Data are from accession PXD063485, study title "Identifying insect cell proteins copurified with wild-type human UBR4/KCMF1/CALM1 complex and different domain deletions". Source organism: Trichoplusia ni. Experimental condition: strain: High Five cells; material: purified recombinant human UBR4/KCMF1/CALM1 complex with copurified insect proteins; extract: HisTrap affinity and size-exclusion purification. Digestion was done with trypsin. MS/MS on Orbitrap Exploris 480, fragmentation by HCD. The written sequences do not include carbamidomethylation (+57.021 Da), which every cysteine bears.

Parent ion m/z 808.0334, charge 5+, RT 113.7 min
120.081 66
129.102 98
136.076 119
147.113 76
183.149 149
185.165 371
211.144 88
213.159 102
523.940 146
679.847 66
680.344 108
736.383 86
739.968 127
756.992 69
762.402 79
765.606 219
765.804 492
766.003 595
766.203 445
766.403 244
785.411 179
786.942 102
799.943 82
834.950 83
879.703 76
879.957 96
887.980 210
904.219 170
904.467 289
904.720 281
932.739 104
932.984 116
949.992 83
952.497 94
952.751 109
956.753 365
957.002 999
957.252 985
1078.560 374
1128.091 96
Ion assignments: 147.113 = y1 | 679.847 = y12²⁺ | 736.383 = y13²⁺ | 949.992 = y17²⁺ | 1078.560 = y20²⁺ | 1128.091 = y21²⁺ | 765.606 = y35⁵⁺ | 213.159 = b2 | 129.102 = y1-H2O | 185.165 = a2 | 680.344 = y12²⁺ M+1 | 765.804 = y35⁵⁺ M+1 | 766.003 = y35⁵⁺ M+2 | 766.203 = y35⁵⁺ M+3
Peptide matches:
- VIPIVHRLEQVSSGEHVGSLAENLLEALRSQPQCAAK (60%)
Neutral mass: 4035.131 Da